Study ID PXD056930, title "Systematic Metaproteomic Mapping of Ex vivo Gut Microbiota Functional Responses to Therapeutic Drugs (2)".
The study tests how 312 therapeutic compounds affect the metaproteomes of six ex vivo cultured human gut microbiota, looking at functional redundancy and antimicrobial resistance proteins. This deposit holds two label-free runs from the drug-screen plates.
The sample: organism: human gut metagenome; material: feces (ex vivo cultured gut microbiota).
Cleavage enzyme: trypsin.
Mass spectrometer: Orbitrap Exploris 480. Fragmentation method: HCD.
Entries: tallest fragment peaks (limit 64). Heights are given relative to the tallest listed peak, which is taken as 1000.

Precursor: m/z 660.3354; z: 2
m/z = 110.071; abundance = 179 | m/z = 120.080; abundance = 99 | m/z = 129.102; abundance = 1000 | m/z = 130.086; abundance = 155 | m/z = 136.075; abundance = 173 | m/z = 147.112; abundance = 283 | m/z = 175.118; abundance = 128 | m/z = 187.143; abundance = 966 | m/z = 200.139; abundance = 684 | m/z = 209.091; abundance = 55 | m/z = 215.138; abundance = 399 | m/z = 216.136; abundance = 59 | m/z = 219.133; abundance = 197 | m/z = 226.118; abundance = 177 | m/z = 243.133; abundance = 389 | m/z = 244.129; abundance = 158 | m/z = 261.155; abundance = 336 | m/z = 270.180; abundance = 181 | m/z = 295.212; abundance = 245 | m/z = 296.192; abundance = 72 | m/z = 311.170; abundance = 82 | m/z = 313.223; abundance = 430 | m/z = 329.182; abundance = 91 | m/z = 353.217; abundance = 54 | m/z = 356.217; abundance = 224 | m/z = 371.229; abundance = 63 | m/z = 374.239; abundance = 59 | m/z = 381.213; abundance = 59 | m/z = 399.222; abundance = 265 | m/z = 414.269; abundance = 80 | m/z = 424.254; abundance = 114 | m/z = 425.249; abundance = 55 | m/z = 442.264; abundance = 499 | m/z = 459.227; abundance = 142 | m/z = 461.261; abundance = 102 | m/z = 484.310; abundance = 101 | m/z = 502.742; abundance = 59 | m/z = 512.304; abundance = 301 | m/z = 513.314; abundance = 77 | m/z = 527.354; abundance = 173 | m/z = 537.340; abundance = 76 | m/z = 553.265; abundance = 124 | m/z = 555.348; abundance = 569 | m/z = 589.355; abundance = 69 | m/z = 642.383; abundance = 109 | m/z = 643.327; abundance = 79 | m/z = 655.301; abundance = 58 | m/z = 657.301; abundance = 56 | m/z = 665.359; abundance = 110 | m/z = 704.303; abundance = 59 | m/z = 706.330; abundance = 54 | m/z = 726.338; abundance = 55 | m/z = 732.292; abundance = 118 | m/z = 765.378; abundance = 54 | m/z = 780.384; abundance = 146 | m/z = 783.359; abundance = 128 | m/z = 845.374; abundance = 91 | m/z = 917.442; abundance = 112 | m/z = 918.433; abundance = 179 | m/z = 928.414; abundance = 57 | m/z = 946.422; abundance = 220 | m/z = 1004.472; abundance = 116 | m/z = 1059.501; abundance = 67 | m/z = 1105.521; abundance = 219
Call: TITSHDAGYINK
Match probability: 99%
Chemical formula: C57H90N16O20
Monoisotopic mass: 1318.6517 Da
Precursor error: +3.4 ppm
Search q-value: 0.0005
Precursor neutral mass: 1318.656 Da
Specificity: one end was not made by the enzyme
Order taken from the database: T1-I2
Marked peaks: imm(H) at 110.071, y1-18 at 129.102, y1-17 at 130.086, imm(Y) at 136.075, y1 at 147.112, a2 at 187.143, b2 at 215.138, y2-17 at 244.129, y2 at 261.155, y3 at 374.239, y8^2 at 459.227, y9^2 at 502.742, y10^2 at 553.265, b6 at 655.301, y6 at 665.359, b7 at 726.338, y7 at 780.384, b8 at 783.359, y8 at 917.442, a9 at 918.433, b9-18 at 928.414, b9 at 946.422, y9 at 1004.472, b10 at 1059.501, y10 at 1105.521